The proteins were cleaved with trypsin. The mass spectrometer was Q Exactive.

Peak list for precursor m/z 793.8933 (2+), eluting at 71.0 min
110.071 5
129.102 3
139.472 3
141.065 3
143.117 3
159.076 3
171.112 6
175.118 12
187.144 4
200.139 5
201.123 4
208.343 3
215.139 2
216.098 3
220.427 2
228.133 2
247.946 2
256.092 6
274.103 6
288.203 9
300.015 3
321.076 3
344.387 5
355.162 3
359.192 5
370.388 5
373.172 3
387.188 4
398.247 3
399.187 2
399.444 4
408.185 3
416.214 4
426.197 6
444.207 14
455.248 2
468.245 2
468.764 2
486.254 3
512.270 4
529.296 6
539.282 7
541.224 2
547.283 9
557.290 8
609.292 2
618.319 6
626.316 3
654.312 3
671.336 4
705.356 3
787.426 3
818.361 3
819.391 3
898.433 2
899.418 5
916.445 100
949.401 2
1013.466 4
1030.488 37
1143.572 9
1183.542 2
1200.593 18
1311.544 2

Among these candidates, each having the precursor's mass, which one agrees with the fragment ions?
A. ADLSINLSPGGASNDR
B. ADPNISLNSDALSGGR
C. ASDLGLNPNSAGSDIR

C, sequence ASDLGLNPNSAGSDIR.

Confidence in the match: 99%
Fragment annotation:
m/z 141.065: b2-H2O
m/z 143.117: internal LG-CO
m/z 159.076: b2
m/z 171.112: internal LG
m/z 175.118: y1
m/z 200.139: internal LN-CO
m/z 216.098: internal SAG
m/z 228.133: internal LN
m/z 256.092: b3-H2O
m/z 274.103: b3
m/z 288.203: y2
m/z 359.192: a4
m/z 373.172: internal SDLG
m/z 387.188: b4
m/z 416.214: a5
m/z 426.197: b5-H2O
m/z 444.207: b5
m/z 529.296: a6
m/z 539.282: b6-H2O
m/z 547.283: y5
m/z 557.290: b6
m/z 618.319: y6
m/z 654.312: b7-NH3
m/z 671.336: b7
m/z 705.356: y7
m/z 819.391: y8
m/z 898.433: y9-H2O
m/z 899.418: y9-NH3
m/z 916.445: y9
m/z 1013.466: y10-NH3
m/z 1030.488: y10
m/z 1143.572: y11
m/z 1200.593: y12